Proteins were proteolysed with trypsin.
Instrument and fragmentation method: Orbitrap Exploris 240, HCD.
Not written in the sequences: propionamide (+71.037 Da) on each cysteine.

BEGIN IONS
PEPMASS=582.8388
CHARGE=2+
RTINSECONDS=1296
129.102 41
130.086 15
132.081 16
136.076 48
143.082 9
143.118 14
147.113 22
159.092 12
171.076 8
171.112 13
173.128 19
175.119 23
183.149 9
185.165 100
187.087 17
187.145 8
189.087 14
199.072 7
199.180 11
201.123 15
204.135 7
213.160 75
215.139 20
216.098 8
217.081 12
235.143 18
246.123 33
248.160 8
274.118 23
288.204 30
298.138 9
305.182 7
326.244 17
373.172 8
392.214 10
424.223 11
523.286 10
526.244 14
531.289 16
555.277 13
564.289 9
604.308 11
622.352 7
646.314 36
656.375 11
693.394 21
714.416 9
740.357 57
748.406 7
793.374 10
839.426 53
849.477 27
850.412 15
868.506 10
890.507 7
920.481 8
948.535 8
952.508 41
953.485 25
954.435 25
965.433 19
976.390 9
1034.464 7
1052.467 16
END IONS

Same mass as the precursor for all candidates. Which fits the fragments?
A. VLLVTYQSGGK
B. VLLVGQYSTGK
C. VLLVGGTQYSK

B.

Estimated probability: 90%
Marked peaks: {"y1-18": 129.102, "y1-17": 130.086, "immonium Y": 136.076, "y1": 147.113, "a2": 185.165, "y2": 204.135, "b2": 213.160, "y3": 305.182, "b3": 326.244, "y4": 392.214, "y5": 555.277, "y7": 740.357, "y8": 839.426, "y9": 952.508}